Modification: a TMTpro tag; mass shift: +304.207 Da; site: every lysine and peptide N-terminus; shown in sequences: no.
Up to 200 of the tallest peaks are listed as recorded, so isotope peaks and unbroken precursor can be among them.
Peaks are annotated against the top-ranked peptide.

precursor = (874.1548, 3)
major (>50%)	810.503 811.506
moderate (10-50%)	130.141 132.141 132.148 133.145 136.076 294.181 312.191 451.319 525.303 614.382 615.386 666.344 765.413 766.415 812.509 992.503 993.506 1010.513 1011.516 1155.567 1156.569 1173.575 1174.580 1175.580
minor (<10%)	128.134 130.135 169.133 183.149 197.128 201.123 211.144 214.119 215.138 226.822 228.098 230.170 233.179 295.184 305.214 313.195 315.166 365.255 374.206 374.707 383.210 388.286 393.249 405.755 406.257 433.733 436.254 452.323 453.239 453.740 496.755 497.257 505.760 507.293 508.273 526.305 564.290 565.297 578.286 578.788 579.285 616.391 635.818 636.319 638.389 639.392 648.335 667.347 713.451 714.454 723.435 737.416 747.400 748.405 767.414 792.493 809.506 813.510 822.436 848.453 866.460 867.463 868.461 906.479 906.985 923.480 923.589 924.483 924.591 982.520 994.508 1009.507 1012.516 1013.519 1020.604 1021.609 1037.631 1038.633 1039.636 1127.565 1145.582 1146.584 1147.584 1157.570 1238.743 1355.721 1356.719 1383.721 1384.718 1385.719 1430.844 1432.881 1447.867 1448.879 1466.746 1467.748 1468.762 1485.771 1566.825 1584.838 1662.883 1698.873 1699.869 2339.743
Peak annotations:
| m/z | ion |
|---|---|
| 451.32 | y1 |
| 614.38 | y2 |
| 713.45 | y3 |
| 810.50 | y4 |
| 405.76 | y4(2+) |
| 923.59 | y5 |
| 1037.63 | y6 |
| 436.25 | b1 |
| 565.30 | b2 |
| 666.34 | b3 |
| 765.41 | b4 |
| 866.46 | b5 |
| 923.48 | b6 |
| 1010.51 | b7 |
| 1173.58 | b8 |
| 1383.72 | b10 |
| 792.49 | y4-18 |
| 1020.60 | y6-17 |
| 1430.84 | y10-17 |
| 648.34 | b3-18 |
| 747.40 | b4-18 |
| 848.45 | b5-18 |
| 992.50 | b7-18 |
| 1155.57 | b8-18 |
| 1466.75 | b11-18 |
| 737.42 | a4 |
| 982.52 | a7 |
| 1145.58 | a8 |
| 1355.72 | a10 |
| 169.13 | int PV-28 |
| 183.15 | int PL-28 |
| 197.13 | int PV |
| 201.12 | int TV |
| 211.14 | int PL |
| 214.12 | int VN |
| 215.14 | int LT |
| 294.18 | int PLT-18 |
| 312.19 | int PLT |
| 315.17 | int TVN |
| 374.21 | int YPL |
| 525.30 | int PLTVN |
| 638.39 | int PLTVNI |
| 136.08 | Y immonium |
| 305.21 | whole tag |
| 128.13 | reporter |
| 130.14 | reporter |
| 130.14 | reporter |
| 132.14 | reporter |
| 132.15 | reporter |
| 133.15 | reporter |
| 295.18 | int PLT-18 isotope |
| 313.20 | int PLT isotope |
| 406.26 | y4(2+) isotope |
| 452.32 | y1 isotope |
| 526.31 | int PLTVN isotope |
| 615.39 | y2 isotope |
| 616.39 | y2 2nd isotope |
| 639.39 | int PLTVNI isotope |
| 667.35 | b3 isotope |
| 714.45 | y3 isotope |
| 748.41 | b4-18 isotope |
| 766.42 | b4 isotope |
| 767.41 | b4 2nd isotope |
| 811.51 | y4 isotope |
| 812.51 | y4 2nd isotope |
| 813.51 | y4 3rd isotope |
| 867.46 | b5 isotope |
| 868.46 | b5 2nd isotope |
| 924.48 | b6 isotope |
| 924.59 | y5 isotope |
| 993.51 | b7-18 isotope |
| 994.51 | b7-18 2nd isotope |
| 1011.52 | b7 isotope |
| 1012.52 | b7 2nd isotope |
| 1013.52 | b7 3rd isotope |
| 1021.61 | y6-17 isotope |
| 1038.63 | y6 isotope |
| 1039.64 | y6 2nd isotope |
| 1146.58 | a8 isotope |
| 1147.58 | a8 2nd isotope |
| 1156.57 | b8-18 isotope |
| 1157.57 | b8-18 2nd isotope |
| 1174.58 | b8 isotope |
| 1175.58 | b8 2nd isotope |
| 1356.72 | a10 isotope |
Likeliest peptide: METVTGSYPLTVNIPVYK (firm)
PTMs: only the fixed ones
Molecular formula: C108[13C]14H196N22[15N]4O34S
Error: -2.0 ppm
Explained intensity: 88%
Backbone bonds with an ion: 15 of 17
Protein match: Uncharacterized protein (Bd2778, Q6MJJ9)
Organism: Bdellovibrio bacteriovorus
Measured neutral mass: 2619.443 Da

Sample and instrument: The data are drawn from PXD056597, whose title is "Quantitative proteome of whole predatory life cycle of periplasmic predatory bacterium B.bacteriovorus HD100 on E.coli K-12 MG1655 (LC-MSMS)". This one is from Bdellovibrio bacteriovorus HD100. Digestion enzyme: trypsin. Acquisition was done on Orbitrap Fusion Lumos.